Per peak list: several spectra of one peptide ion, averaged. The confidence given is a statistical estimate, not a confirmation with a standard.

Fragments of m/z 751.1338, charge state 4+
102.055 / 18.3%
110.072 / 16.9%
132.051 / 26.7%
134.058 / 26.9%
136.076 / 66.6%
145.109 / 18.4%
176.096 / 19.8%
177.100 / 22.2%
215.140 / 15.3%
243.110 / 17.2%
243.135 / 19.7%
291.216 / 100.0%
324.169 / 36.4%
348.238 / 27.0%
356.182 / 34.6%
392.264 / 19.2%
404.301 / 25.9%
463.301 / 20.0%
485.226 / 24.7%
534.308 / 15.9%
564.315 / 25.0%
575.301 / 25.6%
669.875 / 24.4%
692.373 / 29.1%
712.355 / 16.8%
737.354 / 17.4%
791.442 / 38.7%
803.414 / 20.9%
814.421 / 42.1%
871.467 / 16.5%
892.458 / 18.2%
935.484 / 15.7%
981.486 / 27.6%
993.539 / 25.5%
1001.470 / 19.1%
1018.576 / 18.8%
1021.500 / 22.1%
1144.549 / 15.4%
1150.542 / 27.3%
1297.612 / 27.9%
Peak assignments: 102.055 = imm. E, 145.109 = cleaved tag, 291.216 = y1, 404.301 = y2, 575.301 = b4, 669.875 = y9++, 803.414 = b6, 814.421 = y12++, 935.484 = y14++, 1001.470 = b8-H2O
Sequence: (+144.10)-MIDAVEESIEISSDSK(+144.10)EETESIK(+144.10) [90%]
Elemental formula: C118[13C]9H213N28[15N]3O49S
Share of listed intensity explained: 30%
Backbone bonds with an ion: 7 of 22
Stretches of unproven order: M1-A4, V5-E6, E7-I9, E10-I11, S12-D14, S15-S21

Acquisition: This sample is of Plasmodium falciparum origin. For these spectra the fragmentation method was HCD.